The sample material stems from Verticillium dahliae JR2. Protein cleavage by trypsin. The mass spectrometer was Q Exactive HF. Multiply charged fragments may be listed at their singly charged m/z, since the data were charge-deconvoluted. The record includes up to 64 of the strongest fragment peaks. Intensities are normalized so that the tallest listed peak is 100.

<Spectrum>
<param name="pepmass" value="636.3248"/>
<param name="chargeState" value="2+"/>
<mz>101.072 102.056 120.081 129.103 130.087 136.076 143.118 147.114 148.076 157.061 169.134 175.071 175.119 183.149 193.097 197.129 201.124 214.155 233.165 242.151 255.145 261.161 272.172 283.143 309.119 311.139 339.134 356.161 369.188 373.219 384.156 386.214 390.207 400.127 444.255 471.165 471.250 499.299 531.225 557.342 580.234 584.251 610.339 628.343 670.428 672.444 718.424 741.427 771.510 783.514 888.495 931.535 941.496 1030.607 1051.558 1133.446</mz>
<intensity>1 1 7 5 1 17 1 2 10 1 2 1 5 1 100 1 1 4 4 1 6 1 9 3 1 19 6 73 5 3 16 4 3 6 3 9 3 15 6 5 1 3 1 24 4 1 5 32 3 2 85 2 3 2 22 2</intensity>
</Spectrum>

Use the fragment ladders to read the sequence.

Taking the precursor at m/z 636.3248 with its charge of 2+, we get a neutral mass of 1270.635 Da.

The y ladder begins at 19.018 (water plus a proton) and is read from the C-terminus:
y1 175.119: +156.101 = R
y2 272.172: +97.053 = P
y3 386.214: +114.042 = N
y4 499.299: +113.085 = L/I
y5 628.343: +129.044 = E
y6 741.427: +113.084 = L/I
y7 888.495: +147.068 = F
y8 1051.558: +163.063 = Y
Step from the final y ion to the whole peptide (MH+): 220.08 = Y with the terminal +57.02

b series (read from the N-terminus; start 1.007, a proton):
b? 384.156: +383.149 = an unassigned stretch
b? 531.225: +147.069 = F

Match: (+57.02)-YYFIEINPR, calculated mass 1270.635 Da. Telling L from I takes more than these masses.

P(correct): 0.85
Fragment annotation:
m/z 175.119: y1
m/z 272.172: y2
m/z 386.214: y3
m/z 499.299: y4
m/z 628.343: y5
m/z 741.427: y6
m/z 888.495: y7
m/z 1051.558: y8
m/z 384.156: b2
m/z 531.225: b3
m/z 255.145: y2-NH3
m/z 369.188: y3-NH3
m/z 193.097: a1
m/z 356.161: a2
m/z 233.165: int. FI-CO
m/z 261.161: int. FI
m/z 283.143: int. YF-CO
m/z 311.139: int. YF
m/z 102.056: imm. E
m/z 120.081: imm. F
m/z 136.076: imm. Y